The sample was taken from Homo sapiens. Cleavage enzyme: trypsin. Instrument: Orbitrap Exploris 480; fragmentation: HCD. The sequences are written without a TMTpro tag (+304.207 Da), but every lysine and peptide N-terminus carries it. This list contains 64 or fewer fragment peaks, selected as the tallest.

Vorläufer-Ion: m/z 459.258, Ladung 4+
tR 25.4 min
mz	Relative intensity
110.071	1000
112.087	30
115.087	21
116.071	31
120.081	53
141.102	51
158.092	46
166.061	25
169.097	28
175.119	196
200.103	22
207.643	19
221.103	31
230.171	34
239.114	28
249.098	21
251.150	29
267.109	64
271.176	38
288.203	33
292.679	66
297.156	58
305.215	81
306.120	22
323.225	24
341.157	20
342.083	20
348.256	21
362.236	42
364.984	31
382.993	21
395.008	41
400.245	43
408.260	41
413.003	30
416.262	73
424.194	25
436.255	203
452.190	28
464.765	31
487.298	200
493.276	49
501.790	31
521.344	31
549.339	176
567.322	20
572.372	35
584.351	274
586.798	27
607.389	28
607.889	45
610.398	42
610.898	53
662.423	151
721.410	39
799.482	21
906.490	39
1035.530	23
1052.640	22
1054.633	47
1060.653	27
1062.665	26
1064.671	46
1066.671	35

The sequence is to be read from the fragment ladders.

The precursor appears at m/z 459.258 with charge 4+; its neutral mass is 1833.003 Da.

y ladder as read from the C-terminus, with water plus a proton (19.018) as the base:
y1 175.119: +156.101 = R
y2 288.203: +113.084 = L/I
y3 416.262: +128.059 = Q
y4 487.298: +71.036 = A
y5 584.351: +97.053 = P
y6 721.410: +137.059 = H
y8 906.490: +185.080 = a gap, perhaps A + N, or G + Q
y9 1035.530: +129.040 = E
The last y ion falls 798.48 short of MH+, which corresponds to an open gap

b series, N-terminal end first, starting from the mass of a proton (1.007):
b1 436.255: +435.248 = M with the terminal +304.21
b2 549.339: +113.084 = L/I
b3 662.423: +113.084 = L/I
b4 799.482: +137.059 = H

Putting the steps together: MLLHE<185.080>HPAQLR. This is not a full sequence. L stands for leucine or isoleucine, which have the same mass.

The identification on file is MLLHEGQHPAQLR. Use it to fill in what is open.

- GQ: calculated 185.080, observed 185.080
The whole peptide comes to 1833.000 Da, against 1833.003 measured.

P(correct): 0.99
Fragment matches: 110.071: Imm-H, 112.087: Imm-R-NH3, 141.102: int. PA-CO, 158.092: y1-NH3, 169.097: int. PA, 175.119: y1, 200.103: int. AQ, 239.114: int. HE-CO, 249.098: int. HE-H2O, 251.150: int. LH, 267.109: int. HE, 271.176: y2-NH3, 288.203: y2, 292.679: y5++, 297.156: int. PAQ, 305.215: tag ion, 400.245: b4++, 408.260: a1, 416.262: y3, 436.255: b1, 452.190: int. HEGQ, 464.765: b5++, 487.298: y4, 493.276: b6++, 521.344: a2, 549.339: b2, 567.322: y5-NH3, 584.351: y5, 586.798: y10++, 662.423: b3, 721.410: y6, 799.482: b4, 906.490: y8, 1035.530: y9